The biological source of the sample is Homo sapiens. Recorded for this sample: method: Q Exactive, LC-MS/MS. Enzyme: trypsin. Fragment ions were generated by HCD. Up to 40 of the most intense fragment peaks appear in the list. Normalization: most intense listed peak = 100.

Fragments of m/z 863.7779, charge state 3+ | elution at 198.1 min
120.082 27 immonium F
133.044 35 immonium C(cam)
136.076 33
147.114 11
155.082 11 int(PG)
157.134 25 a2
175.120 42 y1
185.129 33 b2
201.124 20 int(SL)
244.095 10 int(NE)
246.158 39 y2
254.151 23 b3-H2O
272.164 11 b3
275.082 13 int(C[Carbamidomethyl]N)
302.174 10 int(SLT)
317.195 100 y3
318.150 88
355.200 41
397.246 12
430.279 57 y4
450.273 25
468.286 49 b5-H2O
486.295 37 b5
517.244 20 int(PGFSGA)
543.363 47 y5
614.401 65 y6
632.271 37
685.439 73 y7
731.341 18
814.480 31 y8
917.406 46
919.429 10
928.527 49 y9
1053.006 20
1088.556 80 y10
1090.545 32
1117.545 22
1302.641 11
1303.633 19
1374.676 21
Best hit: LASLTPGFSGADVAN[Deamidated]VC[Carbamidomethyl]NEAALIAAR
Probability: 0.98
Precursor mass error: +8.3 ppm | Matched intensity: 67% | Protein: Mitochondrial inner membrane m-AAA protease component AFG3L2 (AFG3L2, Q9Y4W6) | Protein positions: 509-534 | Protein's organism: Homo sapiens